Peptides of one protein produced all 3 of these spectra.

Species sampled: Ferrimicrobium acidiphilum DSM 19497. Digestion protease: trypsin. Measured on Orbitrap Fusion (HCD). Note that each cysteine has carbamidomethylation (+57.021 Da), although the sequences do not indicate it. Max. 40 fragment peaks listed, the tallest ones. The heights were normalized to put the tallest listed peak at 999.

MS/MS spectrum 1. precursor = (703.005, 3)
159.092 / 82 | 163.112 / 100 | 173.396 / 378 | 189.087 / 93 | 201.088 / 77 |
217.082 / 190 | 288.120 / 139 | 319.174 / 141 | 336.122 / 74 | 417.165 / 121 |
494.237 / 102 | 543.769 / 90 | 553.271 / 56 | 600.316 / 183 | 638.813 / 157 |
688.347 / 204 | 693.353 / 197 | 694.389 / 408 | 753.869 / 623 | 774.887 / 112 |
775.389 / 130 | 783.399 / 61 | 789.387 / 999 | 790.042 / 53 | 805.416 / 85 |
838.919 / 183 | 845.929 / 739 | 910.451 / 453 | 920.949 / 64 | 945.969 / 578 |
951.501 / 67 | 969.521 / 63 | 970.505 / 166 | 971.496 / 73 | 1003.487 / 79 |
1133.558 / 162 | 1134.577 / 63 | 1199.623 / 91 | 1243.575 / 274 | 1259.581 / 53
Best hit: TDAELAMVTEELDRVN[Deamidated]GSR - strong, 90%
Annotated peaks: 319.174 [y_3] | 638.813 [y_11++] | 688.347 [y_12++] | 753.869 [y_13++] | 789.387 [y_14++] | 845.929 [y_15++] | 910.451 [y_16++] | 945.969 [y_17++] | 1003.487 [y_18++] | 217.082 [b_2] | 288.120 [b_3] | 417.165 [b_4] | 1259.581 [y_11-NH3] | 189.087 [a_2] | 201.088 [internal-AE]

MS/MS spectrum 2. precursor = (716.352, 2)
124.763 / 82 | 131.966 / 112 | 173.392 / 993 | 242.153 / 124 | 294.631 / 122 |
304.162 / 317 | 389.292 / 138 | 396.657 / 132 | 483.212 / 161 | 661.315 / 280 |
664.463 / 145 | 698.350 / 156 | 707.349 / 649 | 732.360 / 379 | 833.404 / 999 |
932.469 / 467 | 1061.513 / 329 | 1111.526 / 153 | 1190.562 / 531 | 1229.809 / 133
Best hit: QLEEVTAQ[Deamidated]LDER - strong, 95%
Annotated peaks: 304.162 [y_2] | 661.315 [y_5] | 732.360 [y_6] | 833.404 [y_7] | 932.469 [y_8] | 1061.513 [y_9] | 1190.562 [y_10] | 242.153 [b_2] | 483.212 [b_4-NH3] | 1111.526 [b_10-NH3] | 707.349 [precursor-H2O++]

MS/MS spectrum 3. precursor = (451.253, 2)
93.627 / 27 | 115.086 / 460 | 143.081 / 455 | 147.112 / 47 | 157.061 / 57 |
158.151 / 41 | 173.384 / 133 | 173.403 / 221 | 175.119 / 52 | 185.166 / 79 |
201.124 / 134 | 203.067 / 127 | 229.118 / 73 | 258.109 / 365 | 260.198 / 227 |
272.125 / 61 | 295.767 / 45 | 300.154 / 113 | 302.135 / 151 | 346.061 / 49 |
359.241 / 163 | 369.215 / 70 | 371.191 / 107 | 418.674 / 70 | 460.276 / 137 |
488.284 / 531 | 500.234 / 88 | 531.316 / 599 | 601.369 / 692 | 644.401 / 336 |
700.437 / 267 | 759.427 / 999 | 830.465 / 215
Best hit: AADLAAQ[Deamidated]LK - very strong, 98%
Annotated peaks: 147.112 [y_1] | 260.198 [y_2] | 460.276 [y_4] | 531.316 [y_5] | 644.401 [y_6] | 759.427 [y_7] | 830.465 [y_8] | 143.081 [b_2] | 258.109 [b_3] | 371.191 [b_4] | 115.086 [a_2] | 201.124 [internal-DL-CO] | 229.118 [internal-DL] | 272.125 [internal-AAQ[Deamidated]] | 300.154 [internal-ADL]

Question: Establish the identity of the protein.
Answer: Chromosome partition protein Smc (smc1, A0A0D8FW87).

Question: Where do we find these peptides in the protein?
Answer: TDAELAMVTEELDRVNGSR (310-328), QLEEVTAQLDER (713-724), AADLAAQLK (749-757).

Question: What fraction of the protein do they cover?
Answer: Residue count: 40 covered of 1128 total (4%).